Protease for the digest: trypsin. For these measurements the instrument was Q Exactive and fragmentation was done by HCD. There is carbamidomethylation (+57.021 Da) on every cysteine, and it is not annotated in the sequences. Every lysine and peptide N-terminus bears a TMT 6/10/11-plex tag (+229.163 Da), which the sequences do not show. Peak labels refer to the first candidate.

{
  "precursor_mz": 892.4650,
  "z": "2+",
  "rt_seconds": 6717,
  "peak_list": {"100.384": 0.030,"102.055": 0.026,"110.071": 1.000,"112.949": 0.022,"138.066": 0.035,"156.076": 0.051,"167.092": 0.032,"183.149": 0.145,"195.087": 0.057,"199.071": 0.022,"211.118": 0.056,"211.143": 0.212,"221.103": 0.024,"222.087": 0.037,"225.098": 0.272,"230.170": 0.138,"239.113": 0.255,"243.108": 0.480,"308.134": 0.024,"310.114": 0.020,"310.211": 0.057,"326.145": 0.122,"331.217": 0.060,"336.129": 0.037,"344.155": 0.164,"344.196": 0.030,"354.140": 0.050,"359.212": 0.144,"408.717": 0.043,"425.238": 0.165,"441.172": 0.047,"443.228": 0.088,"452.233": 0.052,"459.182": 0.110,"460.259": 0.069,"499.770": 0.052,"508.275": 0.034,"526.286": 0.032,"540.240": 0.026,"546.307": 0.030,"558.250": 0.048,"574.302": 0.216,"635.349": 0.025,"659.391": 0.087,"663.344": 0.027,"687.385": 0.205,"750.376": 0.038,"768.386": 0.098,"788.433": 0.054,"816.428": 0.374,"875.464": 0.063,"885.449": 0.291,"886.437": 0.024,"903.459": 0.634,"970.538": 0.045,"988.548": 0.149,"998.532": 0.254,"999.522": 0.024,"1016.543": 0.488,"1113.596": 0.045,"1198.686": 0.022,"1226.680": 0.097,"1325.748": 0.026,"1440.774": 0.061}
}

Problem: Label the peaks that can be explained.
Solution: 102.055 imm(E) | 110.071 imm(H) | 183.149 int. LP-CO | 211.118 int. TH-CO | 211.143 int. LP | 221.103 int. TH-H2O | 225.098 y2-H2O | 230.170 tag ion | 239.113 int. TH | 243.108 y2 | 310.211 int. PLV | 326.145 y3-H2O | 331.217 a1 | 336.129 int. DTH-H2O | 344.155 y3 | 354.140 int. DTH | 359.212 b1 | 425.238 int. PLVD | 441.172 y4-H2O | 459.182 y4 | 460.259 b2 | 526.286 int. PLVDT | 540.240 y5-H2O | 546.307 a3 | 558.250 y5 | 574.302 b3 | 659.391 a4 | 663.344 int. PLVDTH | 687.385 b4 | 750.376 y7-H2O | 768.386 y7 | 788.433 a5 | 816.428 b5 | 875.464 a6 | 885.449 b6-H2O | 886.437 b6-NH3 | 903.459 b6 | 988.548 a7 | 998.532 b7-H2O | 999.522 b7-NH3 | 1016.543 b7 | 1113.596 b8 | 1198.686 a9 | 1226.680 b9 | 1325.748 b10 | 1440.774 b11

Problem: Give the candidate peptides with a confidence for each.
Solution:
1. ETNLESLPLVDTHS, 99%

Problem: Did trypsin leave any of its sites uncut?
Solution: There are none.

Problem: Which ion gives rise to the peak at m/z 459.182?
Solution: mz=459.182; ion=y4; description=the last 4 residues (DTHS), charge 1+

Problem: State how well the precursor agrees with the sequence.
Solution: Calculated m/z 892.4674 implies an error of -2.7 ppm.